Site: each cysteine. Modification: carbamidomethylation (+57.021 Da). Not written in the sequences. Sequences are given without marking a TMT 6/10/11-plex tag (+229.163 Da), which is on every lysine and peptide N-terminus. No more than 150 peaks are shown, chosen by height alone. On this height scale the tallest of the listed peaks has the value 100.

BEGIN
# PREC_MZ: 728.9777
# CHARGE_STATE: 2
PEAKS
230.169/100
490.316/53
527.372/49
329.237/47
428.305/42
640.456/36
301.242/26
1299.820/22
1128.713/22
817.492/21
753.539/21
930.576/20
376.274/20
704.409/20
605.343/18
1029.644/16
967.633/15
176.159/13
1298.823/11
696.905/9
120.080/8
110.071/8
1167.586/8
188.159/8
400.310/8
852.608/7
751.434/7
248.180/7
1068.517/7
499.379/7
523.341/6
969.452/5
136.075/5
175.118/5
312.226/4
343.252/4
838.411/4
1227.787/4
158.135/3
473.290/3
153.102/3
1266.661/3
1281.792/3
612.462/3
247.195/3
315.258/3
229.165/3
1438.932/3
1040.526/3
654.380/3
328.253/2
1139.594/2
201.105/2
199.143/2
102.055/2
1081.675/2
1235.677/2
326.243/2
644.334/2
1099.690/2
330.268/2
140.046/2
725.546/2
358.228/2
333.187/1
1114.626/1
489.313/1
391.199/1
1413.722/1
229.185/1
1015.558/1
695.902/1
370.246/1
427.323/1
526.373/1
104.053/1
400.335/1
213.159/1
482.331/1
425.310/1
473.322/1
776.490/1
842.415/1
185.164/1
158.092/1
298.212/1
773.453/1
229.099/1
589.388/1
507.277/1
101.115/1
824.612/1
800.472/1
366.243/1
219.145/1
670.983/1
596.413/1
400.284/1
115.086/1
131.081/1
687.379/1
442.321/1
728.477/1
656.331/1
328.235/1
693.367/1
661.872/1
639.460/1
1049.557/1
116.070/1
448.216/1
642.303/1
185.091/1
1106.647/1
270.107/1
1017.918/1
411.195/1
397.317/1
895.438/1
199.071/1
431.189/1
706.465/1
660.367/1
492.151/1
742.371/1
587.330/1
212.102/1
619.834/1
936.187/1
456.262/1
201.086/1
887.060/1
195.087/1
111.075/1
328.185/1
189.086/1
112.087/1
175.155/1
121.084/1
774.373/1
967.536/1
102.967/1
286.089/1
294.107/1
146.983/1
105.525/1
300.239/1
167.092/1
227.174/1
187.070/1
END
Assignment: VVVIIVDNK (prob. 0.99)
PTMs: only the fixed ones
Molecular formula: C62[13C]8H123N13[15N]2O17
Share of listed intensity explained: 69%
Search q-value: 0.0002
Protein: VWFA domain-containing protein (NEMVEDRAFT_v1g207953, A7S7E3)
Protein positions: 4350-4358
Protein's organism: Nematostella vectensis
Stretches of unproven order: none
Peak assignments:
- 185.16: int VI-CO
- 199.14: int VV
- 213.16: int VI
- 227.17: int II
- 230.17: whole tag
- 301.24: a1
- 312.23: int VVI
- 326.24: int VII
- 328.19: int IVD
- 329.24: b1
- 376.27: y1
- 400.31: a2
- 425.31: int VVII
- 428.31: b2
- 473.29: y2-NH3
- 490.32: y2
- 499.38: a3
- 527.37: b3
- 587.33: y3-H2O
- 605.34: y3
- 612.46: a4
- 640.46: b4
- 687.38: y4-NH3
- 704.41: y4
- 725.55: a5
- 753.54: b5
- 800.47: y5-NH3
- 817.49: y5
- 824.61: a6
- 852.61: b6
- 930.58: y6
- 967.63: b7
- 1029.64: y7
- 1081.68: b8
- 1128.71: y8

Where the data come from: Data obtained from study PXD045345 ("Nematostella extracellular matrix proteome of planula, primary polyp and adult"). The sample was sourced from Nematostella vectensis. Recorded for this sample: material: decellularized mesoglea (extracellular matrix). Cleaved with trypsin. Spectrometer: Q Exactive.